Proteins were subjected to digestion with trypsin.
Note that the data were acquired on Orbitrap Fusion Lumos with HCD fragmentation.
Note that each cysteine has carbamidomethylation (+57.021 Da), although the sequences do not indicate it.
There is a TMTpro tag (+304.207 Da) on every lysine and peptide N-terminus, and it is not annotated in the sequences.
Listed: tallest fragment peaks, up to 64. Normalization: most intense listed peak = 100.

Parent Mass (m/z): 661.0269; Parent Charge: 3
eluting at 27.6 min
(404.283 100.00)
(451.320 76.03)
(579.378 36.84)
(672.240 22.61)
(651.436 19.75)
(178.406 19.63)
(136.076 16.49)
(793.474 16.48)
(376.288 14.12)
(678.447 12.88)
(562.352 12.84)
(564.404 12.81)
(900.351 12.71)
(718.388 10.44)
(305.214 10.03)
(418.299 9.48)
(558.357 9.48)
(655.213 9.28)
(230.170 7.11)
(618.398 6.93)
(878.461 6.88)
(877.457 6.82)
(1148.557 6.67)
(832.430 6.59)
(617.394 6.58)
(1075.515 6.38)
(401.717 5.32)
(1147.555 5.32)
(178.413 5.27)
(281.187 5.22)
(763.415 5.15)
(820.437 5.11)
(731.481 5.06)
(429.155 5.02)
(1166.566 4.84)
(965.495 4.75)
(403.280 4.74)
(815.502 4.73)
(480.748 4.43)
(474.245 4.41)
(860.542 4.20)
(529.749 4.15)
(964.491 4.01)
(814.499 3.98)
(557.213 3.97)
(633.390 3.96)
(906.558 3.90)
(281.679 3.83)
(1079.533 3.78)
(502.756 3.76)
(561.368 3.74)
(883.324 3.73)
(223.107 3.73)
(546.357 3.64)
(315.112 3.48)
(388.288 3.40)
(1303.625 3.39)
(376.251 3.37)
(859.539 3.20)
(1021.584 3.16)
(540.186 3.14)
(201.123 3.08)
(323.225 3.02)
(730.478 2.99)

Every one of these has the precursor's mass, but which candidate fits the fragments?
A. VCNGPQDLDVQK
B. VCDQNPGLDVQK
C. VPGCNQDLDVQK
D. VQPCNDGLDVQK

C
Matched b and y ion counts: 10 for A, 8 for B, 12 for C and 8 for D.

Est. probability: 0.99
Marked peaks:
ion	m/z
y2-NH3²⁺	281.679
tag ion	305.214
internal-PGC	315.112
a1	376.288
b1	404.283
internal-PGCN	429.155
y1	451.320
internal-PGCNQ	557.213
b3	558.357
y2-H2O	561.368
y2-NH3	562.352
y2	579.378
internal-PGCNQD	672.240
y3	678.447
b4	718.388
y4	793.474
b5	832.430
y5	906.558
y6	1021.584
b7	1075.515
b9	1303.625